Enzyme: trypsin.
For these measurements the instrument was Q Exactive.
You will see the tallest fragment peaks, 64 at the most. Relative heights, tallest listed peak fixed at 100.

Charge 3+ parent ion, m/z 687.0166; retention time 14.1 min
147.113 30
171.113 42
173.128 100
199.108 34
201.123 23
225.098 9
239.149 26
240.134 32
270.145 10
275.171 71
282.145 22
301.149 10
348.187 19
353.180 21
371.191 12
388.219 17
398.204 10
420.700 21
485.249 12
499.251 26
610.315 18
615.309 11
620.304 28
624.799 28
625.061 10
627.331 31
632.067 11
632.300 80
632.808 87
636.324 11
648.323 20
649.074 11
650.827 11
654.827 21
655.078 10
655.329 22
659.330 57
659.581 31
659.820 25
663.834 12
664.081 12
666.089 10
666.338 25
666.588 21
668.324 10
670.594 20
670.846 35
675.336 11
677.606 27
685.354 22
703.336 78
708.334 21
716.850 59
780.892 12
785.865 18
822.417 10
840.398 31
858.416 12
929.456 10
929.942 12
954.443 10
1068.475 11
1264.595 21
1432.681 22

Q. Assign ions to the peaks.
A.
  147.11 y1
  275.17 y3
  632.30 y8
  703.34 y9
  840.40 y10
  420.70 y10^2
  954.44 y11
  1068.48 y12
  1264.60 y14
  632.81 y14^2
  668.32 y15^2
  1432.68 y16
  716.85 y16^2
  780.89 y17^2
  199.11 b2
  371.19 b4
  499.25 b5
  610.32 b12^2
  201.12 y2-NH3
  659.33 y15-H2O^2
  659.82 y15-NH3^2
  708.33 y16-NH3^2
  282.15 b3-H2O
  353.18 b4-H2O
  171.11 a2
  270.15 internal PTA
  301.15 internal TAQ
  398.20 internal PTAQ

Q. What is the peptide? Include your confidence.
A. TPTAQKPAPVNNHAGGAGDGAK [near certain]